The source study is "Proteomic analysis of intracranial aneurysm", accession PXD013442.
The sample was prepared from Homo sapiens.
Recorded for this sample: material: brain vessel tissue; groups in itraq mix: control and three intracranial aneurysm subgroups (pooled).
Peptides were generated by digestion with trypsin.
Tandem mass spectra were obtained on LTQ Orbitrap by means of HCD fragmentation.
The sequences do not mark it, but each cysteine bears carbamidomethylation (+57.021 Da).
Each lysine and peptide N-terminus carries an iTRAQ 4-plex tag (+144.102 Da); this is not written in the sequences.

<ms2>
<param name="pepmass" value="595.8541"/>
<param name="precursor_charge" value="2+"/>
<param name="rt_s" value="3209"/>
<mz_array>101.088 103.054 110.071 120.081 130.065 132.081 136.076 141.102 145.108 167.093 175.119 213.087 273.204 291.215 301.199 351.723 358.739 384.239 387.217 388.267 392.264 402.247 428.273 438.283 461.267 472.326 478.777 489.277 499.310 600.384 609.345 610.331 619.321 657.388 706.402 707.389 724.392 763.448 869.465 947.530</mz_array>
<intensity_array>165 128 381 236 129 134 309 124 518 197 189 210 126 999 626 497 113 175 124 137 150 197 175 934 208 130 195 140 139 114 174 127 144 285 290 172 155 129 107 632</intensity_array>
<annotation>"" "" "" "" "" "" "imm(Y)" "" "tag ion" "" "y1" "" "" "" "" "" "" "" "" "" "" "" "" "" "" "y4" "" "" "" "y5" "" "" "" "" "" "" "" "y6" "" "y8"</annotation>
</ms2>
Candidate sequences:
  VPSYQALLR, 90%
Mods: only the fixed ones; Elemental formula: C52[13C]3H91N14[15N]O14; Calculated mass: 1189.6941 Da; Precursor error: -0.4 ppm; Backbone bonds with an ion: 5 of 8; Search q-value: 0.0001; Organism: Homo sapiens; Observed mass: 1189.694 Da